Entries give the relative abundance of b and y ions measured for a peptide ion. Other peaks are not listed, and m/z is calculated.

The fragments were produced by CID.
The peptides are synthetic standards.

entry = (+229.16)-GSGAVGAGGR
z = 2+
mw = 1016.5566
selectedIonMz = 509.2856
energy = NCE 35
m/e	abundance	assignment
175.119	0.30	y1
287.192	0.20	b1
360.199	0.10	y4
374.224	0.20	b2
417.220	0.40	y5
431.245	0.30	b3
502.282	0.60	b4
516.289	0.10	y6
587.326	0.20	y7
601.351	1.00	b5
644.347	0.40	y8
658.372	0.80	b6
729.409	0.90	b7
731.379	0.30	y9
786.431	0.50	b8
843.452	0.60	b9

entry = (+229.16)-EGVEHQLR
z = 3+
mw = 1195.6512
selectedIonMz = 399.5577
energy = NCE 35
m/e	abundance	assignment
175.119	0.23	y1
277.164	0.59	y4++
288.203	0.35	y2
341.685	0.09	y5++
359.213	0.17	b1
391.206	0.59	b5++
416.262	1.00	y3
419.730	0.21	y7++
455.235	0.43	b6++
511.777	0.12	b7++
515.303	0.53	b3
553.320	0.45	y4
644.345	0.68	b4
682.363	0.09	y5
781.432	0.03	y6

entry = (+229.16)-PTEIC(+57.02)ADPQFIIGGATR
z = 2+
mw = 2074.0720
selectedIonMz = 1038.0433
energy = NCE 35
m/e	abundance	assignment
428.271	0.02	b2
461.247	0.02	y5
557.313	0.10	b3
574.331	0.01	y6
670.397	0.06	b4
687.415	0.02	y7
830.428	0.04	b5
834.483	0.02	y8
901.465	0.04	b6
1016.492	0.74	b7
1059.595	1.00	y10
1174.621	0.02	y11
1241.603	0.02	b9
1245.659	0.02	y12
1388.672	0.02	b10
1405.689	0.06	y13
1501.756	0.02	b11
1518.773	0.03	y14
1614.840	0.01	b12

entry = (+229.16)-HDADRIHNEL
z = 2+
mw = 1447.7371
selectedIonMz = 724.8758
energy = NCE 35
m/e	abundance	assignment
367.229	0.07	b1
412.714	0.02	b5++
482.256	0.38	b2
512.246	0.06	y4
537.786	0.18	b7++
553.293	0.03	b3
594.807	0.23	b8++
625.330	0.05	y5
659.328	0.57	b9++
668.320	1.00	b4
781.432	0.44	y6
824.421	0.08	b5
896.458	0.02	y7
937.505	0.06	b6
967.496	0.36	y8
1074.564	0.02	b7
1082.522	0.16	y9

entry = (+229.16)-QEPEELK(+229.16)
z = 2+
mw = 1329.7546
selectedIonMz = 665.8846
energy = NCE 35
m/e	abundance	assignment
358.229	0.25	b1
376.276	0.20	y1
422.753	0.01	y5++
487.271	0.77	b2
489.360	0.25	y2
584.324	0.05	b3
618.402	0.20	y3
713.367	0.10	b4
747.445	0.05	y4
842.409	0.19	b5
844.498	1.00	y5
955.493	0.19	b6
973.540	0.23	y6

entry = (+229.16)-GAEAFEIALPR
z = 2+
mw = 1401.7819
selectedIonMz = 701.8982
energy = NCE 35
m/e	abundance	assignment
272.172	0.10	y2
287.192	0.06	b1
358.229	0.14	b2
385.256	0.05	y3
456.293	0.08	y4
458.766	0.11	y8++
487.271	0.35	b3
523.287	0.02	y9++
558.308	0.27	b4
558.806	0.06	y10++
569.377	0.81	y5
705.377	0.11	b5
834.419	1.00	b6
845.488	0.16	y7
916.525	0.44	y8
947.504	0.22	b7
1018.541	0.50	b8
1045.568	0.14	y9
1116.605	0.08	y10
1131.625	0.36	b9
1228.677	0.06	b10

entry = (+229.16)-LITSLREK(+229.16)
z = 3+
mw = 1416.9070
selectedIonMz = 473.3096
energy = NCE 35
m/e	abundance	assignment
188.642	0.06	y1++
253.163	0.06	y2++
331.213	0.06	y3++
343.254	0.24	b1
376.276	0.67	y1
387.755	0.12	y4++
431.271	0.06	y5++
456.338	0.30	b2
457.305	0.82	b6++
481.795	0.12	y6++
505.318	0.94	y2
521.827	0.18	b7++
538.337	0.70	y7++
557.386	0.24	b3
644.418	1.00	b4
757.502	0.18	b5
774.503	0.06	y4

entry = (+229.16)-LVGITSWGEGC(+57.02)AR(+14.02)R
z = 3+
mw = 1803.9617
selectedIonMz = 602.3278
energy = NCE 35
m/e	abundance	assignment
173.121	0.02	y2++
175.119	0.09	y1
208.640	0.02	y3++
288.655	0.06	y4++
317.166	0.89	y5++
343.254	0.37	b1
345.236	0.08	y2
381.687	0.03	y6++
410.198	0.13	y7++
416.273	0.09	y3
442.323	0.25	b2
499.344	0.53	b3
503.238	0.21	y8++
546.754	0.27	y9++
576.303	0.33	y4
612.428	0.45	b4
633.325	0.17	y5
653.820	0.10	y11++
682.330	0.45	y12++
713.476	0.56	b5
731.865	0.63	y13++
762.368	0.09	y6
800.508	0.60	b6
815.932	1.00	b13++
819.389	0.10	y7
986.587	0.05	b7
1005.468	0.02	y8
1043.609	0.08	b8
1172.651	0.27	b9
1229.673	0.03	b10
1306.632	0.01	y11
1389.703	0.01	b11
1460.740	0.03	b12

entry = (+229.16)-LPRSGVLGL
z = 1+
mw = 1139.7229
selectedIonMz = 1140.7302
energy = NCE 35
m/e	abundance	assignment
343.254	0.20	b1
440.307	0.03	b2
545.329	0.02	y6
596.408	0.25	b3
683.440	0.09	b4
701.430	0.05	y7
740.462	0.07	b5
798.483	1.00	y8
839.530	0.12	b6
952.614	0.22	b7
1009.636	0.48	b8

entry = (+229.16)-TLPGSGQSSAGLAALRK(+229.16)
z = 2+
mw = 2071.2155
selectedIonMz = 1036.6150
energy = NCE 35
m/e	abundance	assignment
331.218	0.15	b1
376.276	0.16	y1
444.302	0.29	b2
532.377	0.03	y2
558.359	0.02	y9++
598.376	0.04	b4
601.875	0.03	y10++
645.461	0.03	y3
665.904	0.04	y11++
685.408	0.06	b5
694.415	0.04	y12++
716.498	0.08	y4
737.931	0.04	y13++
742.430	0.04	b6
766.441	0.04	y14++
787.535	0.11	y5
814.968	0.54	y15++
848.981	0.10	b16++
870.488	0.13	b7
871.510	0.32	y16++
900.619	0.08	y6
957.641	0.32	y7
1044.552	0.03	b9
1115.589	0.11	b10
1172.611	0.07	b11
1202.742	0.10	y10
1285.695	0.06	b12
1330.800	0.06	y11
1356.732	0.06	b13
1387.822	0.11	y12
1427.769	0.06	b14
1474.854	0.07	y13
1531.875	0.08	y14
1540.853	0.02	b15
1628.928	1.00	y15
1696.954	0.12	b16
1742.012	0.13	y16

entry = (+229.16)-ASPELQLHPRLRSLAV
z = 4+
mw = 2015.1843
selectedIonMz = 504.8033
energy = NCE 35
m/e	abundance	assignment
301.207	0.03	b1
350.217	0.02	y9+++
387.912	0.02	y10+++
388.239	0.36	b2
389.239	0.06	y4
430.598	0.04	y11+++
453.596	0.01	b10+++
456.293	0.11	y8++
468.293	0.48	y12+++
485.292	0.05	b3
524.822	0.21	y9++
543.658	0.10	y14+++
553.314	0.04	b8++
572.669	0.02	y15+++
581.364	0.52	y10++
601.840	0.12	b9++
610.030	0.02	b14+++
614.335	0.75	b4
633.709	0.19	b15+++
645.394	0.70	y11++
701.936	1.00	y12++
727.419	0.09	b5
766.457	0.09	y13++
855.477	0.04	b6
968.561	0.02	b7

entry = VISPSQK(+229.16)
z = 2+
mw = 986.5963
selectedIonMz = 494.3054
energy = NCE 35
m/e	abundance	assignment
213.160	0.06	b2
300.192	0.07	b3
344.713	0.71	y4++
376.276	0.11	y1
388.229	1.00	y5++
397.245	0.01	b4
444.771	0.03	y6++
484.277	0.15	b5
504.334	0.04	y2
591.366	0.03	y3
612.335	0.03	b6
688.419	0.19	y4
775.451	0.20	y5